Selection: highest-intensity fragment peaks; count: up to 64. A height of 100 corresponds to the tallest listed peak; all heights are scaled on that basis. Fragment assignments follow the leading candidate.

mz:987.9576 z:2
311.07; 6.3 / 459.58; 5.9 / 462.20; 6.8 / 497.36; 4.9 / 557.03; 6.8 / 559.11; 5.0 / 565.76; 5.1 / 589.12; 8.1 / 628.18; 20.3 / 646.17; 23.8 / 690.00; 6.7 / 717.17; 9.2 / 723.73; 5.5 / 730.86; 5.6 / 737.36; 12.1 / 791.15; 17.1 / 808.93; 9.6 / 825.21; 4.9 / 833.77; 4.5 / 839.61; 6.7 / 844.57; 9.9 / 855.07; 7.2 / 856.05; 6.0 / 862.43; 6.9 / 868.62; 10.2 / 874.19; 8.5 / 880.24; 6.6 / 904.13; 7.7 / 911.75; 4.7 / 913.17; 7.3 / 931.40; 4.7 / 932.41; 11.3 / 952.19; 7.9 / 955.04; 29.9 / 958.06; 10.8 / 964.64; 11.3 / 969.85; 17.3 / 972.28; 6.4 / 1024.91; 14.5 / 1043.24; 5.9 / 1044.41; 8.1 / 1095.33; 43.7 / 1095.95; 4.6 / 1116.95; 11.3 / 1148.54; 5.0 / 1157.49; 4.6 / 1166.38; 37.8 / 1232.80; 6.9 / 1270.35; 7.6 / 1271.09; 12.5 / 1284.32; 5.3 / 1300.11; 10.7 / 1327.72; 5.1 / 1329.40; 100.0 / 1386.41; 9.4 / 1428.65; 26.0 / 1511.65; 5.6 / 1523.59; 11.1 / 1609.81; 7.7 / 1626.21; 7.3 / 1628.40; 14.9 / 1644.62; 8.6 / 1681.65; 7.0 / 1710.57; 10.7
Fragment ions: y5 (589.12), y8 +DID (932.41), y9 +Y (1095.33), y10 +A (1166.38), y11 +Y (1329.40), y12 +V (1428.65), y14 +DT (1644.62), y17(2+) +MGA (952.19), b7 (646.17), b8 +Y (808.93), b9 +A (880.24), b10 +Y (1043.24), b13 +DID (1386.41), b15 +EI (1628.40), y10-H2O (1148.54), y13-H2O (1511.65), b7-H2O (628.18), b8-H2O (791.15), b16-H2O (1681.65)
Peptide matches:
#1 AMGADTVYAYDIDEIATR (confidence 99%)
Modifications: none
Elemental formula: C85H131N21O31S
Theoretical neutral mass: 1973.9041 Da
Intensity explained: 50%
Cleavages seen: 9 of 17
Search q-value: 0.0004
Protein: Ribosomal protein L11 methyltransferase (prmA, A0A2T5IKE9)
Location: 195-212
Taxon: Trichococcus patagoniensis
Order not shown by the fragments: M2-A4, D5-T6, D11-D13, E14-I15, A16-R18

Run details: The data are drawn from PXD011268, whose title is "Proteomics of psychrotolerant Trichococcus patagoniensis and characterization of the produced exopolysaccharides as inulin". The biological material was derived from Trichococcus patagoniensis. Sample details: strain: DSM 18806T; material: cells; treatment: growth at 30 °C; extract: French press lysate, in-gel tryptic digest; fraction: gel slice c. Digestion of the proteins employed trypsin. Acquisition details: instrument LTQ Orbitrap, fragmentation CID. Fragment m/z values are accurate only to about 0.5.